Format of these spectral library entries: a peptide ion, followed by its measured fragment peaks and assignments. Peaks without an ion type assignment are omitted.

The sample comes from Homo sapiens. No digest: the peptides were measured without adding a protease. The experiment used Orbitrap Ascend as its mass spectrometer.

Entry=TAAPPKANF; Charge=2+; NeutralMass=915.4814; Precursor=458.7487
#Ion m/z, Intensity, Ion
673.368, 999, y6
145.097, 324, a2
576.315, 225, y5
744.406, 193, y7
173.092, 186, b2
244.129, 47, b3
141.103, 45, int(AP-28)
226.156, 42, int(PK)
120.081, 33, imm F
323.208, 30, int(PPK)
394.245, 28, int(APPK)
508.290, 27, int(PPKAN)
656.340, 27, y6-17
727.382, 17, y7-17
328.674, 15, y6-17^2
559.285, 14, y5-17
166.087, 13, y1
186.088, 13, int(AN)
169.098, 12, int(AP)
155.082, 12, b2-18
751.412, 11, b8
479.264, 11, y4
END
Conf.: secure

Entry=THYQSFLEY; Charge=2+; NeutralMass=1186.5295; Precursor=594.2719
#Ion m/z, Intensity, Ion
136.076, 999, imm Y
182.081, 950, y1
120.081, 770, imm F
877.419, 751, b7
293.113, 666, y2-18
764.339, 611, b6
1006.461, 572, b8
746.325, 501, b6-18
599.256, 196, b5-18
617.269, 167, b5
859.410, 138, b7-18
530.237, 136, b4
402.178, 135, b3
988.459, 120, b8-18
239.115, 113, b2
END
Conf.: secure